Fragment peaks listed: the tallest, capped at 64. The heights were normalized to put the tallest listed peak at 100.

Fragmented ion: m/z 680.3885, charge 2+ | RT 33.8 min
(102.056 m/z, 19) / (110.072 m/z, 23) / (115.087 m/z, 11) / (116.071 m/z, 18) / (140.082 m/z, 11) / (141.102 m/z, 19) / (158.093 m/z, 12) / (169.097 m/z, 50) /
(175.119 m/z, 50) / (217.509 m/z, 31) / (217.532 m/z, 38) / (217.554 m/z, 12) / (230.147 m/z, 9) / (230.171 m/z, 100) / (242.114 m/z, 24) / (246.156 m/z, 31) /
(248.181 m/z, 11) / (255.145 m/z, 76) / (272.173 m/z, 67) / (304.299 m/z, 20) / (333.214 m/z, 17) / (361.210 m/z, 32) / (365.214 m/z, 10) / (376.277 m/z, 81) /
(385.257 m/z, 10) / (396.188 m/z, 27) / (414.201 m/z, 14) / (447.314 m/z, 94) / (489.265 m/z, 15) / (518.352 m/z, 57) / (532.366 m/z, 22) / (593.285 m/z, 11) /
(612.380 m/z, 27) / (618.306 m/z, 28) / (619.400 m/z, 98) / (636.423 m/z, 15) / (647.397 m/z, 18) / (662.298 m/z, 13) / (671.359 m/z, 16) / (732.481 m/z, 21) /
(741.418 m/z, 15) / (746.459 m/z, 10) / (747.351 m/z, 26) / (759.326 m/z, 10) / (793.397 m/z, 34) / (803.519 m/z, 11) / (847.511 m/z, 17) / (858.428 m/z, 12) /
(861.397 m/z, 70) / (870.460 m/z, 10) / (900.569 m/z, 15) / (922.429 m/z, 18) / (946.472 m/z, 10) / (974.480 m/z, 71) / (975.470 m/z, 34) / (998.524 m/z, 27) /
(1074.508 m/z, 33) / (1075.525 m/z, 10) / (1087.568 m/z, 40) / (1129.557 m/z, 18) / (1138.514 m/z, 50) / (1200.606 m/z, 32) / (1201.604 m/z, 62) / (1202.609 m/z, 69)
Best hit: (ac)-AQATVTVDGVK(tmt)
Confidence in the match: strong, 90%
Chemical formula: C56[13C]4H103N14[15N]O20
Precursor error: +1.2 ppm
Share of listed intensity explained: 16%
Source protein: Transmembrane protein 176B (Tmem176b, Q925D4)
Protein positions: 2-12
Protein's organism: Rattus norvegicus
Explained peaks: 230.171 -> cleaved tag; 242.114 -> b2; 376.277 -> y1; 396.188 -> b4-18; 414.201 -> b4; 532.366 -> y3; 647.397 -> y4; 746.459 -> y5; 847.511 -> y6
Further peaks fit a co-eluting peptide: (tmt)-MQEENLIPR, charge 2, m/z 679.87; its peaks: 175.119 -> y1; 272.173 -> y2; 385.257 -> y3; 612.380 -> y5; 747.351 -> b4; 861.397 -> b5; 974.480 -> b6; 998.524 -> y8; 1087.568 -> b7

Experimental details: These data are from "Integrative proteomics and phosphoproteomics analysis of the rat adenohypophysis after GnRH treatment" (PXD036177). The sample derives from Rattus norvegicus. Sample conditions: material: adenohypophysis; multiplexed conditions: negative control and GnRH (gonadorelin) treated. Protease used: trypsin. Instrument and fragmentation method: Q Exactive HF, HCD.